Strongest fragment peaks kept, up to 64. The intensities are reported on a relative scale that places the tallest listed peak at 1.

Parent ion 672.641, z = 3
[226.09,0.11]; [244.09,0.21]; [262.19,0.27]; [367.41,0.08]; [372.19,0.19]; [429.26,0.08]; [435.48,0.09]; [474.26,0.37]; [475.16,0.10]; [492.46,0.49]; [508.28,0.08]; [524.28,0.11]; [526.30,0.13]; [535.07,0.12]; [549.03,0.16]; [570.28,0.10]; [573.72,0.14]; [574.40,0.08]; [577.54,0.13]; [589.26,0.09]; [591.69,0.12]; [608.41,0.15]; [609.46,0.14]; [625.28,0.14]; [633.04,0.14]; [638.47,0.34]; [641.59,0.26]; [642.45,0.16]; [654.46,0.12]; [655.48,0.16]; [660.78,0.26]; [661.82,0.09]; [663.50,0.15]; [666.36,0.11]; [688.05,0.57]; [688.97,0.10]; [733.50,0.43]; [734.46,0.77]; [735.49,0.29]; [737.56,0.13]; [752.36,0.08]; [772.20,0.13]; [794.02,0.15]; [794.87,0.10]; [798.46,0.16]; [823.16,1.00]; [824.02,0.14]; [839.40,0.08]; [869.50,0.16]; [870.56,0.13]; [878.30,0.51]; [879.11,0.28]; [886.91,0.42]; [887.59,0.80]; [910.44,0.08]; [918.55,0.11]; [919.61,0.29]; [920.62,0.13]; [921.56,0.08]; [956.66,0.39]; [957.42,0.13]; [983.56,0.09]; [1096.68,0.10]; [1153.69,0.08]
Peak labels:
b2-H2O	226.09
b2	244.09
y2	262.19
b3	372.19
b4	429.26
y4	474.26
y4 isotope	475.16
y9 2+	524.28
y10 2+	573.72
y5	589.26
b6-NH3	625.28
b12 2+	633.04
y11 2+	638.47
y12 2+	688.05
y13 2+	737.56
y6	752.36
b14 2+	772.20
y15 2+	823.16
y7	839.40
b16 2+	878.30
y16 2+	886.91
y8	910.44
Top hit: NEQGNVVEVHASYDPDSR (99%)
Modifications: none | Chemical formula: C83H126N26O33 | Calculated mass: 2014.8981 Da | Protein match: Glutamine--tRNA ligase (L860_01220, A0A9X5LUW8) | Protein's organism: Cutibacterium granulosum | Measured neutral mass: 2014.901 Da | Stretches of unproven order: N1-E2, P15-D16, S17-R18

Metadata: Sample origin: Cutibacterium granulosum DSM 20700. Enzyme used for proteolysis: trypsin. Peptides were fragmented with CID and the spectra were recorded on Orbitrap Fusion Lumos. Fragment m/z values are accurate only to about 0.5.